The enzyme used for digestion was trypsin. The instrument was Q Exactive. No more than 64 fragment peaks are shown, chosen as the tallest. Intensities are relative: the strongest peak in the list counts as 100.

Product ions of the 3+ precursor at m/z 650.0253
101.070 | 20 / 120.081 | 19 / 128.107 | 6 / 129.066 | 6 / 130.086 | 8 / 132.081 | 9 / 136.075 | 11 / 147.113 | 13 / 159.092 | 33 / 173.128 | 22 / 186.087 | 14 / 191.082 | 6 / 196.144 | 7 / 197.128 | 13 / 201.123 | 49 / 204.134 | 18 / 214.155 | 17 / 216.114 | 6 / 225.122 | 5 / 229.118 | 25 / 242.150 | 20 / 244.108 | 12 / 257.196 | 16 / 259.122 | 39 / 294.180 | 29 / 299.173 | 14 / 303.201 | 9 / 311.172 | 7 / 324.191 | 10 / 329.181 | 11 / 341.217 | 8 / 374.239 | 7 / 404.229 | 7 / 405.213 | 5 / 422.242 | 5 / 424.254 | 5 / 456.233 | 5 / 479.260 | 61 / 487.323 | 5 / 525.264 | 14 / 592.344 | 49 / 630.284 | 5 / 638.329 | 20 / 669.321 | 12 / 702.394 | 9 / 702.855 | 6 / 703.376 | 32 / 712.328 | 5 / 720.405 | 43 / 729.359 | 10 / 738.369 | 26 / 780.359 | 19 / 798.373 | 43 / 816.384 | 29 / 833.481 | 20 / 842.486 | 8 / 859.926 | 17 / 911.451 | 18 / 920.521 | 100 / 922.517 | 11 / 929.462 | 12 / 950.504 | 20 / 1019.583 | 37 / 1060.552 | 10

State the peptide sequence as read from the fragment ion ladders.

A precursor at m/z 650.0253 with charge 3+ means a neutral mass of 1947.054 Da.

y ladder (C-terminus first), start = water + proton (19.018):
y1 147.113: +128.095 = K
y2 294.180: +147.067 = F
y3 422.242: +128.062 = Q
y4 479.260: +57.018 = G
y5 592.344: +113.084 = L/I
y6 720.405: +128.061 = Q
y7 833.481: +113.076 = L/I
y8 920.521: +87.040 = S
y9 1019.583: +99.062 = V
Beyond the last y ion, up to the whole peptide (MH+): 928.48 = an unread stretch

We read the b series from the N-terminus, starting from a proton (1.007):
b2 242.150: +241.143 = a gap (could be L/I + Q, in either order)
b3 341.217: +99.067 = V
b 729.359: +388.142 = an unread stretch
b 816.384: +87.025 = S
b 929.462: +113.078 = L/I

Sequence with mass gaps: (241.143 Da)V(388.142 Da)SLVSLQLGQFK. I and L are not distinguished.

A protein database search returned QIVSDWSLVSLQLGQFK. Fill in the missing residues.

The gap of 241.143 is QI, calculated 241.143.
The gap of 388.142 is SDW, calculated 388.138.
Calculated mass 1947.047 Da; observed 1947.054 Da.

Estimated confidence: 99%
Ions assigned:
- 101.07: a(1)+
- 120.08: imm. F
- 130.09: y(1)-NH3+
- 147.11: y(1)+
- 159.09: imm. W
- 173.13: int(SL-CO)
- 186.09: int(GQ)
- 201.12: int(SL)
- 214.16: a(2)+
- 225.12: b(2)-NH3+
- 242.15: b(2)+
- 294.18: y(2)+
- 299.17: int(QLG)
- 311.17: int(SLQ-H2O)
- 324.19: b(3)-NH3+
- 329.18: int(SLQ)
- 341.22: b(3)+
- 404.23: y(3)-H2O+
- 405.21: y(3)-NH3+
- 422.24: y(3)+
- 479.26: y(4)+
- 525.26: b(5)-H2O+
- 592.34: y(5)+
- 703.38: y(6)-NH3+
- 712.33: b(6)-NH3+
- 720.41: y(6)+
- 729.36: b(6)+
- 798.37: b(7)-H2O+
- 816.38: b(7)+
- 833.48: y(7)+
- 911.45: b(8)-H2O+
- 920.52: y(8)+
- 929.46: b(8)+
- 1019.58: y(9)+
Probably co-isolated: VEGWAESQSMHAFLAVGK, charge 3, m/z 649.65; its peaks: y(2)+ 204.13, b(2)+ 229.12, y(3)+ 303.20, y(4)+ 374.24, y(5)+ 487.32, y(8)+ 842.49, y(10)+ 1060.55